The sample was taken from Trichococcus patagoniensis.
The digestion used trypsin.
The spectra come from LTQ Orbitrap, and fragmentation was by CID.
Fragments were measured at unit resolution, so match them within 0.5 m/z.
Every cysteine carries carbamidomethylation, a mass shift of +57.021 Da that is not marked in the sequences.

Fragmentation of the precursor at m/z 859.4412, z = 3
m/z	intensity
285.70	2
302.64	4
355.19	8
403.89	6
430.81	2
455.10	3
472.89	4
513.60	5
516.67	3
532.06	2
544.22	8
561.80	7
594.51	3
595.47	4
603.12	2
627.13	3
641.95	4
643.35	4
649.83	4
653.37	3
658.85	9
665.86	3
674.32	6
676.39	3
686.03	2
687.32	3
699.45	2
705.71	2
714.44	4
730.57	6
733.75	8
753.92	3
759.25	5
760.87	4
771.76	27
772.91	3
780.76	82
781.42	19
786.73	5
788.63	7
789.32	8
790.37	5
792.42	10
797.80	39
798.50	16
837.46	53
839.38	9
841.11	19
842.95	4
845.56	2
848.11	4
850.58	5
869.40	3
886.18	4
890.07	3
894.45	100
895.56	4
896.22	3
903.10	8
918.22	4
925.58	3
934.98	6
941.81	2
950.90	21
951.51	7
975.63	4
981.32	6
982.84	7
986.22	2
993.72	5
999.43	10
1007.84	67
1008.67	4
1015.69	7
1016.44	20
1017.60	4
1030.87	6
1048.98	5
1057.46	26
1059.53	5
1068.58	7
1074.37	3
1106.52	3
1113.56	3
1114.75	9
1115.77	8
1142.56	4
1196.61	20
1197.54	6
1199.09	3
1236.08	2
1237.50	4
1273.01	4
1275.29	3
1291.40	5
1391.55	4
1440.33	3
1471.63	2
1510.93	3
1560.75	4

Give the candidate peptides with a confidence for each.
  ALYDVNLNIPDGSYTALIGHTGSGK | 99%

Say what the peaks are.
y18^2 894.45
y16^2 780.76
y20^2 1007.84
y17^2 837.46
y23^3 797.80
y16-18^2 771.76
y21^2 1057.46
y19^2 950.90
y23^2 1196.61
b9 1016.44
b9-17 or y20-17^2 999.43
y22^2 or b21^2 1114.75
b7 789.32
b5-18 544.22
b7 M+1 790.37
y13 1291.40
b9 M+1 1017.60
b10 1113.56
y9 869.40